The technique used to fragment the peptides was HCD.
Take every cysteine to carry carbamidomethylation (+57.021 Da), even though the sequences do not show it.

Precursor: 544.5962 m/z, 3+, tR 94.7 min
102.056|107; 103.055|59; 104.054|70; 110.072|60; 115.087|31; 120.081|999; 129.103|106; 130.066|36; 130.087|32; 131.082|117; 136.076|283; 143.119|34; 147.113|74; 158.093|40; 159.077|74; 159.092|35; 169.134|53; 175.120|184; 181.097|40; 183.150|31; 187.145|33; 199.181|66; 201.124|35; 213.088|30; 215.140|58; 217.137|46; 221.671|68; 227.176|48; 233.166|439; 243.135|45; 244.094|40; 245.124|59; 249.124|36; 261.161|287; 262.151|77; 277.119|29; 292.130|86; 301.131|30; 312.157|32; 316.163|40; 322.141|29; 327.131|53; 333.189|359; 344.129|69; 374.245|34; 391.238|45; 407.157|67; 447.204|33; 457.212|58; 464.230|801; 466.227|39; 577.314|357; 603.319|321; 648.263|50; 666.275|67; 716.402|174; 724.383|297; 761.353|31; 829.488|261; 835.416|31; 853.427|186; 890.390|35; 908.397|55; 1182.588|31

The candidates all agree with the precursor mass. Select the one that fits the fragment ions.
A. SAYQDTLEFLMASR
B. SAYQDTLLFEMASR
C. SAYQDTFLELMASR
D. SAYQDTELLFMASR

Final answer: A, SAYQDTLEFLMASR. Matched b and y ion counts: 12 for A, 9 for B, 9 for C and 10 for D.

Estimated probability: 0.99
Matched peaks: 102.056 -> imm E; 104.054 -> imm M; 120.081 -> imm F; 131.082 -> a2; 136.076 -> imm Y; 158.093 -> y1-NH3; 159.077 -> b2; 175.120 -> y1; 187.145 -> TL-CO internal; 215.140 -> TL internal; 233.166 -> FL-CO internal; 243.135 -> LE internal; 244.094 -> QD internal; 245.124 -> y2-NH3; 249.124 -> EF-CO internal; 261.161 -> FL internal; 262.151 -> y2; 277.119 -> EF internal; 292.130 -> YQ internal; 316.163 -> y3-NH3; 322.141 -> b3; 333.189 -> y3; 407.157 -> YQD internal; 447.204 -> y4-NH3; 464.230 -> y4; 577.314 -> y5; 648.263 -> b6-H2O; 666.275 -> b6; 724.383 -> y6; 761.353 -> b7-H2O; 835.416 -> y7-H2O; 853.427 -> y7; 890.390 -> b8-H2O; 908.397 -> b8; 1182.588 -> y10